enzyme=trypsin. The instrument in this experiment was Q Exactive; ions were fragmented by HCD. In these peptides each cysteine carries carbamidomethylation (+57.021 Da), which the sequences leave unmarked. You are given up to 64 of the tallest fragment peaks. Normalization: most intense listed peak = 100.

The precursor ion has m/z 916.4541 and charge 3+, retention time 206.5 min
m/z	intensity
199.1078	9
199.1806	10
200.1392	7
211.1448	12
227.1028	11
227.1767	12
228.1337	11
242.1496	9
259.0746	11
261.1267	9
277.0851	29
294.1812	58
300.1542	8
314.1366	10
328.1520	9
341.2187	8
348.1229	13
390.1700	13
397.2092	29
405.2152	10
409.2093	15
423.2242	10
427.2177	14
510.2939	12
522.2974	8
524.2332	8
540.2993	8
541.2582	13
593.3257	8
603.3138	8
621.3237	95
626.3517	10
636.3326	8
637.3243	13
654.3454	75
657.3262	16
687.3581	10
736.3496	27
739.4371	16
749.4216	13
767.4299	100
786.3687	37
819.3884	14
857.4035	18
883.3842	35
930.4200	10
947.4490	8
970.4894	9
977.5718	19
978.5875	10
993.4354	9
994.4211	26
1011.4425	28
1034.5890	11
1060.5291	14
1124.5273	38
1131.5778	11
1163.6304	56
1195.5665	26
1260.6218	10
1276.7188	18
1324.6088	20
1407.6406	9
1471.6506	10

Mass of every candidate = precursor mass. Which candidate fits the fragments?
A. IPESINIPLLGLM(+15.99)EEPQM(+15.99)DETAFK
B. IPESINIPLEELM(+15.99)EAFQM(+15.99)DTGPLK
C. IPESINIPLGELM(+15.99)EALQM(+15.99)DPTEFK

IPESINIPLGELM(+15.99)EALQM(+15.99)DPTEFK, choice C.

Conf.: confident, 99%
Explained peaks:
* 294.1812 = y2
* 423.2242 = y3
* 621.3237 = y5
* 736.3496 = y6
* 883.3842 = y7
* 1011.4425 = y8
* 1124.5273 = y9
* 1195.5665 = y10
* 1324.6088 = y11
* 1471.6506 = y12
* 211.1448 = b2
* 427.2177 = b4
* 540.2993 = b5
* 654.3454 = b6
* 767.4299 = b7
* 977.5718 = b9
* 1034.5890 = b10
* 1163.6304 = b11
* 1276.7188 = b12
* 405.2152 = y3-H2O
* 603.3138 = y5-H2O
* 819.3884 = y7-CH4SO
* 947.4490 = y8-CH4SO
* 993.4354 = y8-H2O
* 994.4211 = y8-NH3
* 1060.5291 = y9-CH4SO
* 1407.6406 = y12-CH4SO
* 409.2093 = b4-H2O
* 522.2974 = b5-H2O
* 636.3326 = b6-H2O
* 637.3243 = b6-NH3
* 749.4216 = b7-H2O
* 626.3517 = a6
* 739.4371 = a7
* 199.1078 = int PT
* 200.1392 = int IN-CO
* 227.1028 = int PE
* 228.1337 = int IN
* 242.1496 = int LQ
* 259.0746 = int M(+15.99)E-H2O
* 261.1267 = int LM(+15.99)
* 277.0851 = int M(+15.99)E
* 300.1542 = int LGE
* 314.1366 = int PES
* 328.1520 = int PTE
* 341.2187 = int INI
* 348.1229 = int M(+15.99)EA
* 390.1700 = int ELM(+15.99)
* 397.2092 = int PLGE
* 510.2939 = int PLGEL
* 541.2582 = int PESIN
* 657.3262 = int PLGELM(+15.99)